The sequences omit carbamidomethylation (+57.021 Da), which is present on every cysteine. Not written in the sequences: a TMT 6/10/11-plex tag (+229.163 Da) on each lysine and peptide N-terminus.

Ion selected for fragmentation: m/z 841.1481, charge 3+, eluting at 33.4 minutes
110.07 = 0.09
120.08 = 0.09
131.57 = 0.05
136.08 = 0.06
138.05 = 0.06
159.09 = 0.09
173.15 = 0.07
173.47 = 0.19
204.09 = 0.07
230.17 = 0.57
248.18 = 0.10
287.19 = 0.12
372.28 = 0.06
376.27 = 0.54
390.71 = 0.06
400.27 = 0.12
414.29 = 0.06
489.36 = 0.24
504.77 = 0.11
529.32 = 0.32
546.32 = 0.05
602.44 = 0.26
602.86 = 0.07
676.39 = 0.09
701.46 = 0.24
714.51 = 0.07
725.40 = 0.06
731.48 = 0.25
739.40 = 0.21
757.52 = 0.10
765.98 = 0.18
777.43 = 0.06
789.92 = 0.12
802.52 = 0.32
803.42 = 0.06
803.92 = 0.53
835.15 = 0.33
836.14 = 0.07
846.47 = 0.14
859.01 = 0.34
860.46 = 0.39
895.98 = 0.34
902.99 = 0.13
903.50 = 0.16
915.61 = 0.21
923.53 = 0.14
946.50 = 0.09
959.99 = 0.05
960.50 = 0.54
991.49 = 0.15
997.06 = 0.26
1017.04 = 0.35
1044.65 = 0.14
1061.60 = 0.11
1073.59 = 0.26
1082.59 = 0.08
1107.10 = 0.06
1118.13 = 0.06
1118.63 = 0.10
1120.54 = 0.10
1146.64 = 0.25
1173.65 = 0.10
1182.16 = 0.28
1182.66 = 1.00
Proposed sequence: GLEFEGEEKELAELLK - 99%
PTMs: only the fixed ones
Formula: C106[13C]12H192N21[15N]3O35
Calculated monoisotopic mass: 2520.4296 Da
Matched intensity: 66%
Bond coverage: 14 of 15
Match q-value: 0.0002
From protein: Uncharacterized protein (CTHT_0068610, G0SH41)
Species: Chaetomium thermophilum
Observed mass: 2520.422 Da
Peak identities:
376.27: y1+
489.36: y2+
602.44: y3+
731.48: y4+
802.52: y5+
915.61: y6+
1044.65: y7+
701.46: y8++
765.98: y9++
859.01: y11++
923.53: y12++
997.06: y13++
1118.13: y15++
287.19: b1+
400.27: b2+
529.32: b3+
676.39: b4+
991.49: b7+
1120.54: b8+
739.40: b9++
803.92: b10++
860.46: b11++
895.98: b12++
960.50: b13++
1017.04: b14++
1073.59: b15++
372.28: a2+
835.15: p-H2O+++
120.08: imm. F
230.17: intact tag
1118.63: y15++ isotope

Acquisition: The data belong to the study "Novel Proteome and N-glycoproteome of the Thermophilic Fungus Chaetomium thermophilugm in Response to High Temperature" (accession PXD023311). The sample was prepared from Thermochaetoides thermophila. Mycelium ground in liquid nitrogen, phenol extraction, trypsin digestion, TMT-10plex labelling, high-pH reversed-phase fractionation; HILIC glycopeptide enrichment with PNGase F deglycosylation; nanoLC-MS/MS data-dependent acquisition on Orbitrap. Conditions of this sample: strain: CGMCC 3.17990; material: mycelium; medium: CCM medium; time: 3 days growth; temperature: 30, 50 and 55 °C mixed in one TMT set; fraction: 10. Protease used: trypsin. Note that the data were acquired on Q Exactive Plus with HCD fragmentation.